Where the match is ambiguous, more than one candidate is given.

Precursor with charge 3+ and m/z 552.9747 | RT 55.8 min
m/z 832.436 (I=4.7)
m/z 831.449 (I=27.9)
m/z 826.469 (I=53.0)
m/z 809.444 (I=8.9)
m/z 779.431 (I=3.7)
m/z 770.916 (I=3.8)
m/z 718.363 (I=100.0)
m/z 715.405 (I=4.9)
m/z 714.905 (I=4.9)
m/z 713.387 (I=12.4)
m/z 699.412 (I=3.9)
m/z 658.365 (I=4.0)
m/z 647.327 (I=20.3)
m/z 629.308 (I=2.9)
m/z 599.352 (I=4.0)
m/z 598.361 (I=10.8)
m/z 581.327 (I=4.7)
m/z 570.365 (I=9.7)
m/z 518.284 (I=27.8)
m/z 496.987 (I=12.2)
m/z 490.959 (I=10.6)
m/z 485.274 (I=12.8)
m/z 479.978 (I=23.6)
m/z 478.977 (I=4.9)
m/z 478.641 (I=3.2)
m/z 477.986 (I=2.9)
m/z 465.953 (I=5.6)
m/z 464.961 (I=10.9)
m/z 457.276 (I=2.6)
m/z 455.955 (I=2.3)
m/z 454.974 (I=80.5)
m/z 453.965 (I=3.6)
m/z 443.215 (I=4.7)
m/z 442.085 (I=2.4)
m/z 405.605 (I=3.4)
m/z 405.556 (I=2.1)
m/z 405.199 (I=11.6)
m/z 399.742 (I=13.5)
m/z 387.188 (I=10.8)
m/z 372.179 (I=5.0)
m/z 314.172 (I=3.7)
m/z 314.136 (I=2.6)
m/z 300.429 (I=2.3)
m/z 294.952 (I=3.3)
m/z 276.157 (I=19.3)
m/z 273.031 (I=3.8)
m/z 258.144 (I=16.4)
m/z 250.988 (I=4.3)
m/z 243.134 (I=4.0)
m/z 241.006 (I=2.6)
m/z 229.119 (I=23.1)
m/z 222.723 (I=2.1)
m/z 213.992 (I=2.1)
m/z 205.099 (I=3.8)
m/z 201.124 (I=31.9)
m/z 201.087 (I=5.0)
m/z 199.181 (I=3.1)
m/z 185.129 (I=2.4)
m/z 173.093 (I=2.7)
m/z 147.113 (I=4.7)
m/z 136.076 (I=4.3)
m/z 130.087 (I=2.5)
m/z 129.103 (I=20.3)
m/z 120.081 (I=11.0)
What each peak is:
129.10 → y1-H2O
130.09 → y1-NH3
147.11 → y1
173.09 → int. AE-CO
185.13 → int. IA
201.09 → int. AE
201.12 → a2
229.12 → b2
243.13 → int. EL
258.14 → y2-H2O
276.16 → y2
314.17 → int. IAE
372.18 → int. ELE
387.19 → y3-H2O
405.20 → y3
443.22 → int. AELE
485.27 → int. LKEN
518.28 → y4
581.33 → b5-H2O
647.33 → y5
658.37 → y11++
713.39 → b6
714.91 → y12++
715.41 → y12++ 13C
718.36 → y6
770.92 → y13-NH3++
779.43 → y13++
809.44 → b7-NH3
826.47 → b7
831.45 → y7
Call: VELKENLIAELEEK
Match probability: 0.99
Mods: none
Chemical formula: C73H125N17O26
Precursor error: +2.5 ppm
Matched intensity: 63%
Protein match: Sin3 histone deacetylase corepressor complex component SDS3 (SUDS3, Q9H7L9)
Protein positions: 144-157

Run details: This sample is of Homo sapiens origin. Digest: trypsin. Fragmentation technique: HCD.